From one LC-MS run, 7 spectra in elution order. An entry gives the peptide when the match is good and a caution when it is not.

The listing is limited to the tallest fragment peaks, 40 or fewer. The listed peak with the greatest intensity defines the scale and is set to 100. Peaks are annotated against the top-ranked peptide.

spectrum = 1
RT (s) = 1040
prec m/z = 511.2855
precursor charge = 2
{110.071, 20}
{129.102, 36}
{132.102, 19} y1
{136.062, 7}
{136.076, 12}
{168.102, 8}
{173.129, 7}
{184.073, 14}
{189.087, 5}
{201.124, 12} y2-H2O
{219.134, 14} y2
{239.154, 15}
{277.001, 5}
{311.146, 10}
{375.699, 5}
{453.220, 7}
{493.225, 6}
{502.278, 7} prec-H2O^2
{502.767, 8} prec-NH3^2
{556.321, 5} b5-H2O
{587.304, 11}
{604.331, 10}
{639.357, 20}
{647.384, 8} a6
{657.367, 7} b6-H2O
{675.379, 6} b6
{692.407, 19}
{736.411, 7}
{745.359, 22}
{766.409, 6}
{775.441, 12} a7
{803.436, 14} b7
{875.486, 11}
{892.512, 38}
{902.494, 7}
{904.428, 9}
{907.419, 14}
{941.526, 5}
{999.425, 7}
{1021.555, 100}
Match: SRKTTTQSL (confidence 85%)
PTMs: none
Explained intensity: 20%
Bonds covered: 3 of 8

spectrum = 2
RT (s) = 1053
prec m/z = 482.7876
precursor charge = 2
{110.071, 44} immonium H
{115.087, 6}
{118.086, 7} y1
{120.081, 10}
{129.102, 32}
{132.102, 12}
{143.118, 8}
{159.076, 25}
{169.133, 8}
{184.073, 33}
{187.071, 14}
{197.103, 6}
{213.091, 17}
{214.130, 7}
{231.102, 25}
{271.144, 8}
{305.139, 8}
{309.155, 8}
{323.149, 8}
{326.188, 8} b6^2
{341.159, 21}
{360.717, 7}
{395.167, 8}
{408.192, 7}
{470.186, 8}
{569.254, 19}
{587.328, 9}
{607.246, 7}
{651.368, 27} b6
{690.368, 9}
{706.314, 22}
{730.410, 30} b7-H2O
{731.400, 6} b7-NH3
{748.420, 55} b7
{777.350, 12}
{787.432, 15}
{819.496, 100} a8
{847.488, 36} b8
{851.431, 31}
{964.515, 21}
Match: HRKATGPVV (confidence 40%)

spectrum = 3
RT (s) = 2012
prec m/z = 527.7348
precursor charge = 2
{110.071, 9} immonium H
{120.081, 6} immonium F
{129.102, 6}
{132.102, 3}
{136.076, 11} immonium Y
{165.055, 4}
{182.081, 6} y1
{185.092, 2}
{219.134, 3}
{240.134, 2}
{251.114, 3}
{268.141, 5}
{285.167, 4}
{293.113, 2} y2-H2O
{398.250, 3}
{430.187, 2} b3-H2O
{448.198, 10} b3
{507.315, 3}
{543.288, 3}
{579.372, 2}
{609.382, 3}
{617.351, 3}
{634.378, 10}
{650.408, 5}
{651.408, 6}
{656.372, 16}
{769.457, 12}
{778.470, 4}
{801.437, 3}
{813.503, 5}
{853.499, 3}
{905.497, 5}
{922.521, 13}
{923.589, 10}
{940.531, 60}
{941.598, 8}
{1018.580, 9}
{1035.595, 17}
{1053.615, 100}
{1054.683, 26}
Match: FYHPAQEY (confidence 35%)
Probable co-eluting peptide: QRLPRPSSL, charge 2, m/z 527.31; its peaks: y1 132.102, y2 219.134, b2 285.167, b3 398.250, b5 651.408, y6 656.372, y7 769.457, b8 922.521

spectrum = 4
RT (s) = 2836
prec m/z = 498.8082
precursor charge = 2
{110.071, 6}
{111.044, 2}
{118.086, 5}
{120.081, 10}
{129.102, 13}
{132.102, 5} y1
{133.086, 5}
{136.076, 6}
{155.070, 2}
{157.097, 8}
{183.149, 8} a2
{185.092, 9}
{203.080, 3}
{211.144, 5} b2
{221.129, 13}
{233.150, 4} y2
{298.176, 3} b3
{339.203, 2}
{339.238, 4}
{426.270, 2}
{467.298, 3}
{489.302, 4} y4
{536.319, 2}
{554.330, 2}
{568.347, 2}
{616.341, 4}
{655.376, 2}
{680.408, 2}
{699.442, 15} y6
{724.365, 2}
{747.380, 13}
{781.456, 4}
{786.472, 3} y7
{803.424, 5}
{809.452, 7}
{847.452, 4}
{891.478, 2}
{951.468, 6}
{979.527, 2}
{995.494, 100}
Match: LPSPLKQTI (confidence 85%)
PTMs: none
Explained intensity: 16%
Bonds covered: 5 of 8

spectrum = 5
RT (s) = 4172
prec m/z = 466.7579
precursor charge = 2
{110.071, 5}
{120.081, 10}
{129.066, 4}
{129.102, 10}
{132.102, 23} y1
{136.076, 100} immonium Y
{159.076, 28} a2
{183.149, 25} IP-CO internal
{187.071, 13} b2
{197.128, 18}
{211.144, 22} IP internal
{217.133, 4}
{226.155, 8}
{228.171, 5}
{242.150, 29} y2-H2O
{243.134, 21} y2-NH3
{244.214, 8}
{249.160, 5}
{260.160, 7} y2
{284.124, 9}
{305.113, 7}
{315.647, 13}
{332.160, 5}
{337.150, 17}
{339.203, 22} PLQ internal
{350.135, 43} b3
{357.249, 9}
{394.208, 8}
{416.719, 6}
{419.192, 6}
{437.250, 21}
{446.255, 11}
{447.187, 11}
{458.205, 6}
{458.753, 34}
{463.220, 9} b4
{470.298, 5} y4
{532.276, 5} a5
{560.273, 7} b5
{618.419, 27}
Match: DAYIPLQI (confidence 95%)
PTMs: none
Explained intensity: 58%
Bonds covered: 6 of 7

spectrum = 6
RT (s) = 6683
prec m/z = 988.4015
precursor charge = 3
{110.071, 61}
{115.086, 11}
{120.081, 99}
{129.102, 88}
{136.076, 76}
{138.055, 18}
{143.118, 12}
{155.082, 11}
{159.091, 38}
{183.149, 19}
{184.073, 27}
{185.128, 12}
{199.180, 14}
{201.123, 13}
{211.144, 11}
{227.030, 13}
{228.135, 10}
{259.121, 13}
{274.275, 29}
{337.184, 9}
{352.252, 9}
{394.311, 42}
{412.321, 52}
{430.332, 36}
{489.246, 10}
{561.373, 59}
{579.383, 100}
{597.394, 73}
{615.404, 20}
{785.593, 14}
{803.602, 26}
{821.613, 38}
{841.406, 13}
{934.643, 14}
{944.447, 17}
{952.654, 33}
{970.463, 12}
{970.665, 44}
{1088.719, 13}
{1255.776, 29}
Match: none found

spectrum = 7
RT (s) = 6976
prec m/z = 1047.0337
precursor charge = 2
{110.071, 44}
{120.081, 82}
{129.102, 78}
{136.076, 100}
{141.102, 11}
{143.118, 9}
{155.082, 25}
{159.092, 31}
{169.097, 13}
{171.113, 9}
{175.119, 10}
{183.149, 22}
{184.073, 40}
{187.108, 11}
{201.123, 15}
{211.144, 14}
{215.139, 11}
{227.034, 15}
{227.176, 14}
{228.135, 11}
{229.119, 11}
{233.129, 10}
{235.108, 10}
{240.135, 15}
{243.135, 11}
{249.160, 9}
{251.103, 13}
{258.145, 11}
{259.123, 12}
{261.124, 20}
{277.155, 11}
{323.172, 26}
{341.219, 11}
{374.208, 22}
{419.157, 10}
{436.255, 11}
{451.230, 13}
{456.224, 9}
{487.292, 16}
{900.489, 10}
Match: unknown

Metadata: Organism of origin: Homo sapiens. Experimental condition: material: lung tumor tissue; clinical group: non-small cell lung carcinoma; extract: MHC class I immunoprecipitation (W6/32), eluted peptides. Keep in mind that nobody digested this sample with a protease before measuring it. Tandem mass spectra were obtained on orbitrap.